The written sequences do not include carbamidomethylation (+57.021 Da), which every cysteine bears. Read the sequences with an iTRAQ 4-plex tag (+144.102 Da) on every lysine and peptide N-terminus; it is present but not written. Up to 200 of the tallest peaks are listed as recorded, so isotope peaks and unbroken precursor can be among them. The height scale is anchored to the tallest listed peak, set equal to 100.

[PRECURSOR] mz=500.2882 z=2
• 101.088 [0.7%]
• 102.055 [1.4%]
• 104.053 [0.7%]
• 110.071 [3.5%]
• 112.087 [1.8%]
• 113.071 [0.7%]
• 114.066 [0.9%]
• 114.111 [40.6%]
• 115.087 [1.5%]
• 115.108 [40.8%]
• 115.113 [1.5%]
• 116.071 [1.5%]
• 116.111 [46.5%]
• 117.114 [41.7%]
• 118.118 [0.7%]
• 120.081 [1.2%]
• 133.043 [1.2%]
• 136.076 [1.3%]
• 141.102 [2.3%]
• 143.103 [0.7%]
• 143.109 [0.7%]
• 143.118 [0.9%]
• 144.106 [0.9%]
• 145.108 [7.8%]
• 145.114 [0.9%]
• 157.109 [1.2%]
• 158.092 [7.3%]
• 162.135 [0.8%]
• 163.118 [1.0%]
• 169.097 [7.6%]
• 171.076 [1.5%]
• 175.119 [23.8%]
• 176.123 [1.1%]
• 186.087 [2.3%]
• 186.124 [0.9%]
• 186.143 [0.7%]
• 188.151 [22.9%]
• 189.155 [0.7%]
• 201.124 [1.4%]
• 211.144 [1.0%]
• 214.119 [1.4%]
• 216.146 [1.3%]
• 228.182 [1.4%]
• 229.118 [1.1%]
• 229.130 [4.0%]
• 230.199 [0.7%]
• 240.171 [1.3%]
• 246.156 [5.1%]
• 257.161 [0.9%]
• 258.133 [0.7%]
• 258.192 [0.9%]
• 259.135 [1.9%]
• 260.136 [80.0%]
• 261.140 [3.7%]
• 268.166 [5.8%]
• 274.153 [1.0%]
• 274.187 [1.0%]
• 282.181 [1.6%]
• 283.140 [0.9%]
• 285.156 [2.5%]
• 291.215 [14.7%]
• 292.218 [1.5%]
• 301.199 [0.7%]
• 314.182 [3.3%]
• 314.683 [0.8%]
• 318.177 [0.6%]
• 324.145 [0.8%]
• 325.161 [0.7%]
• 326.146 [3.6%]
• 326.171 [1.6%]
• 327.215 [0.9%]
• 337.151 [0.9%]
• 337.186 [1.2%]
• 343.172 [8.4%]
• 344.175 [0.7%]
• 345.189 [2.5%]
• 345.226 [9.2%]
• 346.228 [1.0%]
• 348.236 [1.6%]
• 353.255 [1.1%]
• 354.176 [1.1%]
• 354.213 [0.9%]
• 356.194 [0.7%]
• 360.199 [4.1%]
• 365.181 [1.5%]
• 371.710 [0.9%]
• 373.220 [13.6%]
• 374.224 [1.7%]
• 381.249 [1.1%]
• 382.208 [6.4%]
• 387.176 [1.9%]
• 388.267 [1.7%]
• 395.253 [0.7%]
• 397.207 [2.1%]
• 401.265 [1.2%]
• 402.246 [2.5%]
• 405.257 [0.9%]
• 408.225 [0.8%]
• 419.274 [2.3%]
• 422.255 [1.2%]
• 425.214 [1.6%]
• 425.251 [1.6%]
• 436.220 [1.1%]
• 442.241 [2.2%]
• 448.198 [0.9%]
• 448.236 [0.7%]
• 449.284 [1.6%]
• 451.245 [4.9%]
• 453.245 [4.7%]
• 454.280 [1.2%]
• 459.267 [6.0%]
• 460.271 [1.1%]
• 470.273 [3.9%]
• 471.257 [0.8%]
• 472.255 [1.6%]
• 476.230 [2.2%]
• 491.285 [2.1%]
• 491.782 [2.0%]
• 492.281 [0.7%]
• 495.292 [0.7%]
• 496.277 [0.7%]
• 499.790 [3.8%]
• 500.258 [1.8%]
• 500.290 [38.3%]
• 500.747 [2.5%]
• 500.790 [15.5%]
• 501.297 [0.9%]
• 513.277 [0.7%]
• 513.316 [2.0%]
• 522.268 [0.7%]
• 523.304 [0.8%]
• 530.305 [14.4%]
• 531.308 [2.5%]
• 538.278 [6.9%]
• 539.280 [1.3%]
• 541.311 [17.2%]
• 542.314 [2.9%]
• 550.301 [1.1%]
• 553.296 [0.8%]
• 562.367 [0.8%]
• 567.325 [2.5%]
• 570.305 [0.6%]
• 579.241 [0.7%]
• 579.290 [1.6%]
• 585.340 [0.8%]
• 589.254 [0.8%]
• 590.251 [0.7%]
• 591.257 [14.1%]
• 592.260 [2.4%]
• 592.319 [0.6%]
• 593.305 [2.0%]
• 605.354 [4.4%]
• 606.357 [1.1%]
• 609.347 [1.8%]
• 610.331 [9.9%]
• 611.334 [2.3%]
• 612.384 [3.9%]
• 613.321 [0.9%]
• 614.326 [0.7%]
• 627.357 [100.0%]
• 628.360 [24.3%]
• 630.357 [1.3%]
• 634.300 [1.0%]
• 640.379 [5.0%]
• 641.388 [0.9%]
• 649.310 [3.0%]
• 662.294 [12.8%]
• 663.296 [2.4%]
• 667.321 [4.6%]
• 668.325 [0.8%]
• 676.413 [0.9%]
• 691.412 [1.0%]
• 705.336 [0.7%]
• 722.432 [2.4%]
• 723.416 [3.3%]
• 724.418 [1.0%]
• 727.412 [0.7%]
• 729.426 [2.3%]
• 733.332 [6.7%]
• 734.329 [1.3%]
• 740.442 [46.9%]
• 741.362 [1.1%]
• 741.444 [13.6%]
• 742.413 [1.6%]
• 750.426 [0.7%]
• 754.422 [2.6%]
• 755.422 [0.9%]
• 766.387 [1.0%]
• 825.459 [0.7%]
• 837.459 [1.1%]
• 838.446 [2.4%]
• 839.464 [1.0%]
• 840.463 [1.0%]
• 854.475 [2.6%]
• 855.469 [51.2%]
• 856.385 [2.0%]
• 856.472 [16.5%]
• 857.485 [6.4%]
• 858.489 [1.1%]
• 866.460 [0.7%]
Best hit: DLPAVNAR - confident, 99%
Modified residues: only the fixed ones | Theoretical neutral mass: 998.5631 Da | Error: -1.2 ppm | Explained intensity: 69% | Backbone bonds with an ion: 7 of 7 | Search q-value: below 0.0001 | Neutral mass: 998.562 Da | Order taken from the database: none
Fragment assignments: R-NH3 immonium 112.087, reporter ion 114.111, reporter ion 115.108, reporter ion 115.113, reporter ion 116.111, reporter ion 117.114, reporter ion isotope 118.118, PA-CO internal 141.102, cleaved tag 145.108, y1-H2O 157.109, y1-NH3 158.092, PA internal 169.097, y1 175.119, y1 isotope 176.123, NA internal 186.087, VN-CO internal 186.124, LP internal 211.144, VN internal 214.119, y2-NH3 229.130, y2 246.156, b1 260.136, b1 isotope 261.140, PAV internal 268.166, LPA internal 282.181, AVN internal 285.156, y6++ 314.182, y6++ isotope 314.683, y3-NH3 343.172, y3-NH3 isotope 344.175, a2 345.226, a2 isotope 346.228, AVNA internal 356.194, y3 360.199, b2 373.220, b2 isotope 374.224, LPAV internal 381.249, PAVN internal 382.208, y4-NH3 442.241, PAVNA internal 453.245, y4 459.267, y4 isotope 460.271, b3 470.273, precursor-H2O++ 491.285, precursor-H2O++ isotope 491.782, precursor-H2O++ 2nd isotope 492.281, precursor++ 500.290, precursor++ isotope 500.790, y5-NH3 513.277, a4 513.316, b4-H2O 523.304, y5 530.305, y5 isotope 531.308, b4 541.311, b4 isotope 542.314, y6-NH3 610.331, y6-NH3 isotope 611.334, a5 612.384, y6 627.357, y6 isotope 628.360, b5 640.379, b5 isotope 641.388, y7-NH3 723.416, y7-NH3 isotope 724.418, y7 740.442, y7 isotope 741.444, b6 754.422, b6 isotope 755.422, b7 825.459

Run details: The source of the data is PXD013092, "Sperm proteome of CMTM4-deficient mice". Organism of origin: Mus musculus. Experimental condition: material: sperm; itraq mix: Cmtm4 knockout and wild type. Digestion protease: trypsin. Note that the instrument was Q Exactive.